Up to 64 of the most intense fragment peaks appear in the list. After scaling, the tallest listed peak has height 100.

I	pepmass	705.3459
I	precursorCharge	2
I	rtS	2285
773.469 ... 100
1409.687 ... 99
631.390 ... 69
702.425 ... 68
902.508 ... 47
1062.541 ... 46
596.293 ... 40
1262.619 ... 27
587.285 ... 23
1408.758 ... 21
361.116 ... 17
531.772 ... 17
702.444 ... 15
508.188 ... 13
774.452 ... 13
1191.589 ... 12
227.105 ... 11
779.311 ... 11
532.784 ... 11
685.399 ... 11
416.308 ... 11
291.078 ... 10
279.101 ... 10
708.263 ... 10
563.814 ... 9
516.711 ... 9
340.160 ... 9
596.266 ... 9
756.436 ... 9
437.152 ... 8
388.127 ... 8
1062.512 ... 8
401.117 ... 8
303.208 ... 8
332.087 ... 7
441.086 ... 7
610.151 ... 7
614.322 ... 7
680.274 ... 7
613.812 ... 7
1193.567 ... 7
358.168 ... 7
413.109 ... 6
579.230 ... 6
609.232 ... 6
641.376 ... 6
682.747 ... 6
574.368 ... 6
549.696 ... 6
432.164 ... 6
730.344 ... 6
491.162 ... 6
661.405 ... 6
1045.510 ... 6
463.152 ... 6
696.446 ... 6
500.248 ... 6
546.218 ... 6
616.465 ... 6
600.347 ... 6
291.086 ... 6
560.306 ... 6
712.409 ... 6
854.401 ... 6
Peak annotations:
internal AEC(cam)	361.116
b4	508.188
y10^2+	531.772
y5	574.368
y11-H2O^2+	587.285
y11^2+	596.293
y6	631.390
a6	680.274
y7-NH3	685.399
y7	702.425
b6	708.263
y8-NH3	756.436
y8	773.469
b7	779.311
y9	902.508
y10-NH3	1045.510
y10	1062.541
y11	1191.589
y12	1262.619
precursor	1409.687
ID: FAEC(cam)EAAGSAIKR
Confidence: 0.99
Mods: carbamidomethylation on C4; Formula: C59H96N18O20S; Explained intensity: 65%; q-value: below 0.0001; Protein match: Dihydroxy-acid dehydratase, mitochondrial (SPAC17G8.06c, Q10318); Protein positions: 266-278; Protein's organism: Schizosaccharomyces pombe; Residues the ladder does not order: S9-R13

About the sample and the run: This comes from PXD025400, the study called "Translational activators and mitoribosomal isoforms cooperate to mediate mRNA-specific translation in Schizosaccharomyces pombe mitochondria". Origin (species): Schizosaccharomyces pombe 927. Anti-cMyc immunoprecipitation from mitochondria (Mg2+), short SDS-PAGE migration, Coomassie staining, in-gel trypsin digestion; nanoElute C18 Aurora column 100 min gradient, timsTOF Pro PASEF DDA, m/z 100-1700. The sample: material: mitochondria; extract: anti-cMyc immunoprecipitate. The protease used was trypsin. What were the spectra measured on? timsTOF Pro.